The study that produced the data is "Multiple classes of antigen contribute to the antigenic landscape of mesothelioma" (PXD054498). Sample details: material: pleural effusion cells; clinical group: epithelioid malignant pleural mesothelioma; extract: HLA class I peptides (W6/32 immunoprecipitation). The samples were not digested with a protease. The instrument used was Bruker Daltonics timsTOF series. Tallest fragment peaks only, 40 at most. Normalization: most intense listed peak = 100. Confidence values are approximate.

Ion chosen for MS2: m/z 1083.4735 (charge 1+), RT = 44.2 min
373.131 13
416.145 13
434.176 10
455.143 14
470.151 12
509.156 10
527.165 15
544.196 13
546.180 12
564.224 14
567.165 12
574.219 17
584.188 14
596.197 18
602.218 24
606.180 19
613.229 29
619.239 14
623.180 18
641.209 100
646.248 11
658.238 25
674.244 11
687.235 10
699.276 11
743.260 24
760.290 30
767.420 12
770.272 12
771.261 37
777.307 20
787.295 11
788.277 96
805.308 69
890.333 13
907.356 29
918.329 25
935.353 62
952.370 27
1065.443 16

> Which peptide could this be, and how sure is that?
GEDAGNNFFL (firm, 99%)

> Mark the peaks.
- b4, 373.131
- b6, 544.196
- b7, 658.238
- b8, 805.308
- b9, 952.370
- b6-NH3, 527.165
- b7-NH3, 641.209
- b8-H2O, 787.295
- b8-NH3, 788.277
- b9-NH3, 935.353
- a8, 777.307
- precursor-H2O, 1065.443